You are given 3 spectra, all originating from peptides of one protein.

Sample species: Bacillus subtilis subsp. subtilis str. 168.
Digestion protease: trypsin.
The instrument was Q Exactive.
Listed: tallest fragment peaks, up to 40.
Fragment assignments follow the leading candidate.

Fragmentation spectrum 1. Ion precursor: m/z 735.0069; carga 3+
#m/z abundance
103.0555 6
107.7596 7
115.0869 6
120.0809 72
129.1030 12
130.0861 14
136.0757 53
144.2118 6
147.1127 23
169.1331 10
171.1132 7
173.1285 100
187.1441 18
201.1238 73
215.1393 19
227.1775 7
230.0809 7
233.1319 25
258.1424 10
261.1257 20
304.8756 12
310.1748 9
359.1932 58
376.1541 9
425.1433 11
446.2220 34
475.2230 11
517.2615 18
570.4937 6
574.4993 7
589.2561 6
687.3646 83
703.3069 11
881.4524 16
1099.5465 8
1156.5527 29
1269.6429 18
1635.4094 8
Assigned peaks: y7 (687.3646), imm F (120.0809), y3 (359.1932), imm Y (136.0757), y4 (446.2220), a2 (233.1319), y1 (147.1127), b2 (261.1257), y5 (517.2615), y1-17 (130.0861), y1-18 (129.1030), b4 (475.2230), b6 (703.3069), b3 (376.1541), internal-IG (171.1132), b5 (589.2561)
Putative peptide: M[+15.9949]LDVNNFEYM[+15.9949]NIGLASPDK, probability 99%

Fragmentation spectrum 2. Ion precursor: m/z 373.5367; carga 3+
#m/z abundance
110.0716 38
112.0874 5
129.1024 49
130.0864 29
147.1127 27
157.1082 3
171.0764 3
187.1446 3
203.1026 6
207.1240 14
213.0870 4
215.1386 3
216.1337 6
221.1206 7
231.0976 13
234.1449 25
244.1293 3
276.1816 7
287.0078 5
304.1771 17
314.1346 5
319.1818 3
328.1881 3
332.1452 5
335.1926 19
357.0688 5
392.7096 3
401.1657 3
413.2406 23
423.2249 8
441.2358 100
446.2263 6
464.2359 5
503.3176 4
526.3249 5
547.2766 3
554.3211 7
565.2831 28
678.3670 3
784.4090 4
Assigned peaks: b3 (441.2358), y1-18 (129.1024), imm H (110.0716), y1-17 (130.0864), y5 (565.2831), y1 (147.1127), y2 (234.1449), a3 (413.2406), y3 (335.1926), b2 (304.1771), internal-TE (231.0976), b3-18 (423.2249), b4 (554.3211), b3^2 (221.1206), a2 (276.1816), y2-18 (216.1337), y4-18 (446.2263), internal-TE-28 (203.1026), a4 (526.3249), imm R-17 (112.0874), y4 (464.2359), internal-TET (332.1452), internal-TET-18 (314.1346), internal-TE-18 (213.0870), b6 (784.4090), internal-IT-28 (187.1446), y5-18 (547.2766), internal-IT (215.1386), b5-18^2 (319.1818), y6 (678.3670), b6^2 (392.7096), b5^2 (328.1881)
Putative peptide: RFHITETSK, probability 99%

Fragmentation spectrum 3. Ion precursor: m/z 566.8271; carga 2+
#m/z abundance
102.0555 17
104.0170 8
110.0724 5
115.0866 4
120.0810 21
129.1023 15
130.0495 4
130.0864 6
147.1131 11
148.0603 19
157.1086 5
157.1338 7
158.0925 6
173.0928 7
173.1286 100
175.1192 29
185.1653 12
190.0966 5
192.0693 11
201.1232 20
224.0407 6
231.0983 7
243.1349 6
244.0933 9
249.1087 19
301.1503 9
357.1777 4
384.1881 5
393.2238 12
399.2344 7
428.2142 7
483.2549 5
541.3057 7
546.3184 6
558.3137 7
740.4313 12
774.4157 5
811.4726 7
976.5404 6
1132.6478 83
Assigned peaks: precursor (1132.6478), y1 (175.1192), imm F (120.0810), imm E (102.0555), y3 (393.2238), b6 (740.4313), precursor-17^2 (558.3137), b3 (399.2344), b7 (811.4726), y8 (976.5404), y1-17 (158.0925), y1-18 (157.1086)
Putative peptide: RLEVLEAFR, probability 99%

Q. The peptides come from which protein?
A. DNA-directed RNA polymerase subunit beta' (rpoC, P37871).

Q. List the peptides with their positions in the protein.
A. MLDVNNFEYMNIGLASPDK (1-19), RLEVLEAFR (209-217), RFHITETSK (630-638).

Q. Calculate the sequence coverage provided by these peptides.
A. 3% of the sequence (37 out of 1199 residues).